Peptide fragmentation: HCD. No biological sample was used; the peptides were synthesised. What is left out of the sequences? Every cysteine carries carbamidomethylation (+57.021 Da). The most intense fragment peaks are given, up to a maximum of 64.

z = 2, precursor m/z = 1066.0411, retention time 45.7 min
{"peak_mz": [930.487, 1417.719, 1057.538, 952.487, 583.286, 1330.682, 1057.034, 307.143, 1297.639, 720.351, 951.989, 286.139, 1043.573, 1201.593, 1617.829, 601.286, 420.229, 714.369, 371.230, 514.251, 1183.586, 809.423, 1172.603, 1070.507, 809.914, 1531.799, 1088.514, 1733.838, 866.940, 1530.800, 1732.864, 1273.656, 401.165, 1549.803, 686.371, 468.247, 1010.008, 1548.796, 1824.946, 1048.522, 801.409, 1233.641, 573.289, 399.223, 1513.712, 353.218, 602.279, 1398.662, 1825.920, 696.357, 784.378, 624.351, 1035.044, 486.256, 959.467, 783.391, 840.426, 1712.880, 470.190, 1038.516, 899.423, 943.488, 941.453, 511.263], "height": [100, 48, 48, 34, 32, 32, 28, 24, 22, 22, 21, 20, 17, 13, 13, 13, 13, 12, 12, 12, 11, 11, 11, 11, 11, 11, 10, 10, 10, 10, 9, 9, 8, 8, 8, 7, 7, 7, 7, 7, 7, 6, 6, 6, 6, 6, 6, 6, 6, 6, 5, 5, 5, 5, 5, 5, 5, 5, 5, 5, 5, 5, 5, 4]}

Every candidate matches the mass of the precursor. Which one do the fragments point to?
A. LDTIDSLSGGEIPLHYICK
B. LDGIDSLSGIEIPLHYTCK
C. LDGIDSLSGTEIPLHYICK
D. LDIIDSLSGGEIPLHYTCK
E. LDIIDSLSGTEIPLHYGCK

Candidate C. Number of matched b and y ions: 13 for A, 17 for B, 27 for C, 3 for D and 3 for E.

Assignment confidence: 0.99
Assignments: 307.143 is y2 | 420.229 is y3 | 583.286 is y4 | 720.351 is y5 | 930.487 is y7 | 1043.573 is y8 | 1172.603 is y9 | 1273.656 is y10 | 1330.682 is y11 | 1417.719 is y12 | 1530.800 is y13 | 1617.829 is y14 | 809.423 is y14^2 | 1732.864 is y15 | 866.940 is y15^2 | 951.989 is y17^2 | 286.139 is b3 | 399.223 is b4 | 514.251 is b5 | 601.286 is b6 | 714.369 is b7 | 801.409 is b8 | 959.467 is b10 | 1088.514 is b11 | 1201.593 is b12 | 1548.796 is b15 | 1824.946 is b17 | 696.357 is b7-18 | 783.391 is b8-18 | 941.453 is b10-18 | 1070.507 is b11-18 | 1183.586 is b12-18 | 371.230 is a4 | 486.256 is a5 | 573.289 is a6 | 686.371 is a7 | 1057.034 is p-18^2 | 1057.538 is p-17^2 | 401.165 is int(DGID) | 624.351 is int(PLHYI) | 784.378 is int(PLHYIC) | 952.487 is y17^2 iso1 | 1531.799 is y13 iso1 | 1549.803 is b15 iso1